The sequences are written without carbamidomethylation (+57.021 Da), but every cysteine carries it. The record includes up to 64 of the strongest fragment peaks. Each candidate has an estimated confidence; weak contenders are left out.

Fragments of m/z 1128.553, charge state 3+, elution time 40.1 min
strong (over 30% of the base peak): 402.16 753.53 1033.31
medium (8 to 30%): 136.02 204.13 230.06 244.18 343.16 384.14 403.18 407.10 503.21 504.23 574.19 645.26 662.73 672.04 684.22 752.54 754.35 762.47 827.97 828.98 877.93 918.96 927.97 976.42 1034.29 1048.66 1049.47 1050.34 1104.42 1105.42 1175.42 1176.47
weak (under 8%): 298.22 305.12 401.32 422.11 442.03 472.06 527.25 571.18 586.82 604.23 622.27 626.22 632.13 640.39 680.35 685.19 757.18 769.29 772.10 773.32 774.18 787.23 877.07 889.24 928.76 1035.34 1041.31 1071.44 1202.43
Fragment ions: y2 = 204.13 | y3 = 305.12 | y4 = 402.16 | y5 = 503.21 | y6 = 574.19 | y7 = 645.26 | y8 = 774.18 | y9 = 889.24 | y10 = 976.42 | y11 = 1033.31 | y12 = 1104.42 | y13 = 1175.42 | b5 = 571.18 | b6 = 684.22 | b9 = 1071.44 | b13^2 = 762.47 | b14^2 = 827.97 | b16^2 = 927.97 | b18^2 = 1048.66 | y4-18 = 384.14 | b16-18^2 = 918.96 | immonium Y = 136.02 | y4 iso1 = 403.18 | y5 iso1 = 504.23 | y11 iso1 = 1034.29 | y12 iso1 = 1105.42 | y13 iso1 = 1176.47
Rank 1: LPLSCLSWNTSTYMVTQLLAAGSDEAATPTGK
Chance of being right: 0.90
Modified residues: only the fixed ones
Formula: C147H235N37O50S2
Calculated monoisotopic mass: 3382.6425 Da
Intensity explained: 59%
Bonds covered: 19 of 31
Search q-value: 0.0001
Protein match: Nucleoporin seh1 (Nup44A, Q7K2X8)
Species: Drosophila melanogaster
Stretches of unproven order: L1-C5, S7-N9, T10-Y13, V15-T16, Q17-L18, G31-K32

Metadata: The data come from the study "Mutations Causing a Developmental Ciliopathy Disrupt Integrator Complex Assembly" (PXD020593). Organisms in this study: Drosophila melanogaster and Homo sapiens. Conditions of this sample: strain: S2. Digested with trypsin. The data come from Orbitrap Fusion. Low-resolution MS/MS; allow 0.5 m/z on fragment masses.